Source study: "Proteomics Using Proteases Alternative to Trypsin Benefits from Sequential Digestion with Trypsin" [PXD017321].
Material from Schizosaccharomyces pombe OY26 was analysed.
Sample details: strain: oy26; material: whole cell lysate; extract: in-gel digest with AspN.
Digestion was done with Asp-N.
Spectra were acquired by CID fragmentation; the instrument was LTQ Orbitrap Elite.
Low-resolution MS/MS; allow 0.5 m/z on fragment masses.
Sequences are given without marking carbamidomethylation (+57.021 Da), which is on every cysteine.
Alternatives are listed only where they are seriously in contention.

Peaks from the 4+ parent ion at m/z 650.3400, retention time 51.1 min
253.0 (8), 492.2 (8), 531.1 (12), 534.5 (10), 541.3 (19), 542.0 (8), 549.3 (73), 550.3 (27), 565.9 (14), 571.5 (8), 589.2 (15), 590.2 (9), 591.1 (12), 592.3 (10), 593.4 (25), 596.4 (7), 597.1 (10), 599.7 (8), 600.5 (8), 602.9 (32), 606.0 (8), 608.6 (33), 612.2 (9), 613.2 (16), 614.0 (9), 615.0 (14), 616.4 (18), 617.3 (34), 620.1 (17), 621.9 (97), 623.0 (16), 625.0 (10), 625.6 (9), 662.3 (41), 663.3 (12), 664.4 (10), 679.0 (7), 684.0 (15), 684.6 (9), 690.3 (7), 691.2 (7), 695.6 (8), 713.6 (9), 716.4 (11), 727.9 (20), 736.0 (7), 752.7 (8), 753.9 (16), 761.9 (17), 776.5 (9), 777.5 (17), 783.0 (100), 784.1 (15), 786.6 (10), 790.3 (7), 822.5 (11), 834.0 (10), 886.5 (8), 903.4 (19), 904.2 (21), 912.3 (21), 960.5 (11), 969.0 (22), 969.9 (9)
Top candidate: DHSTRKSENNQRVIGTLLGTRSE
Match confidence: high, 90%
Could also be: nothing close
Modified residues: none; Calculated monoisotopic mass: 2597.3270 Da; Matched intensity: 29%; Backbone bonds with an ion: 7 of 22; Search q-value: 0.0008; Protein's organism: Schizosaccharomyces pombe
Labelled peaks: 783.0 -> y21+++; 549.3 -> y5+; 662.3 -> y6+; 550.3 -> y5+ 13C; 969.0 -> b17++; 663.3 -> y6+ 13C; 597.1 -> b5+; 625.6 -> y17+++; 492.2 -> y4+; 253.0 -> b2+; 596.4 -> y16+++